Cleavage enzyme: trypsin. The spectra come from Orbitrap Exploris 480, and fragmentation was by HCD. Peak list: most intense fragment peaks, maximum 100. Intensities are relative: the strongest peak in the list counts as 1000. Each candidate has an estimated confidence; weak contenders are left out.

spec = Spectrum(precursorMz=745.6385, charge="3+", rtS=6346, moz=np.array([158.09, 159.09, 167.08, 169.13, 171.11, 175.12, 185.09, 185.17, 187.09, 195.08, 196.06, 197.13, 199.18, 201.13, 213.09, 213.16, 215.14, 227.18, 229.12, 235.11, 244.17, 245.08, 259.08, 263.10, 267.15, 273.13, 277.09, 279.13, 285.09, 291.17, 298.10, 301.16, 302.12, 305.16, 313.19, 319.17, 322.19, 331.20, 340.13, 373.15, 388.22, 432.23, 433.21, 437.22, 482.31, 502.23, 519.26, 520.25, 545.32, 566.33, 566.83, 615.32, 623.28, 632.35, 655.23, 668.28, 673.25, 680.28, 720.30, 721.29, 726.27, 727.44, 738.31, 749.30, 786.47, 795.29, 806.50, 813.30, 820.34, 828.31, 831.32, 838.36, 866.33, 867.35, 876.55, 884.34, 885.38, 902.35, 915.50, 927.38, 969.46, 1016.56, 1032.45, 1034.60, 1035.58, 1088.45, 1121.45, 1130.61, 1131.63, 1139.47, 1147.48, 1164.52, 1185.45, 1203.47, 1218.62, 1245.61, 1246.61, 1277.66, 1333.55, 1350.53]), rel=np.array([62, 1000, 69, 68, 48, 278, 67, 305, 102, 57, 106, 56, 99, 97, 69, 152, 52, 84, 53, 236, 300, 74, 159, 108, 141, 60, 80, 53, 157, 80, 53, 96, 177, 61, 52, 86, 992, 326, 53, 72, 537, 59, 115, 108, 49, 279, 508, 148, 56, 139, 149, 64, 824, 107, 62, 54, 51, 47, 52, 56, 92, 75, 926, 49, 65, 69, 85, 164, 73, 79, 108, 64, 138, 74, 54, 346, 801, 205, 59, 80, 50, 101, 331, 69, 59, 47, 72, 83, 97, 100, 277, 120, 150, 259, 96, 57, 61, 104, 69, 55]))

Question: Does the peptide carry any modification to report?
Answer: Yes. Reportable: oxidation on M2 and carbamidomethylation on C4.

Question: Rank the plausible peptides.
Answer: EM(ox)VC(cam)HASAWDFFDGEDFR
Estimated confidence: 0.99

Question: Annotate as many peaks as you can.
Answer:
- 158.09: y1-NH3
- 159.09: imm W
- 175.12: y1
- 213.09: b2-CH4SO
- 235.11: internal-DF-CO
- 245.08: internal-ED
- 259.08: b2-H2O
- 263.10: internal-DF
- 277.09: b2
- 298.10: internal-C(cam)H
- 302.12: internal-WD
- 305.16: y2-NH3
- 322.19: y2
- 373.15: internal-AWD
- 437.22: y3
- 623.28: y5
- 655.23: b5-H2O
- 673.25: b5
- 720.30: y6-H2O
- 721.29: y6-NH3
- 726.27: b6-H2O
- 738.31: y6
- 749.30: b12++
- 813.30: b7-H2O
- 831.32: b7
- 838.36: b8-CH4SO
- 884.34: b8-H2O
- 885.38: y7
- 902.35: b8
- 1032.45: y8
- 1139.47: b10-CH4SO
- 1147.48: y9
- 1185.45: b10-H2O
- 1203.47: b10
- 1333.55: y10
- 1350.53: b11

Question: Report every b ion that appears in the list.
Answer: b2, b5, b7, b8, b10, b11 and b12.

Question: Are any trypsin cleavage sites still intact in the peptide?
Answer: Zero missed sites.

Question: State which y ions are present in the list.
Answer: y1, y2, y3, y5, y6, y7, y8, y9 and y10.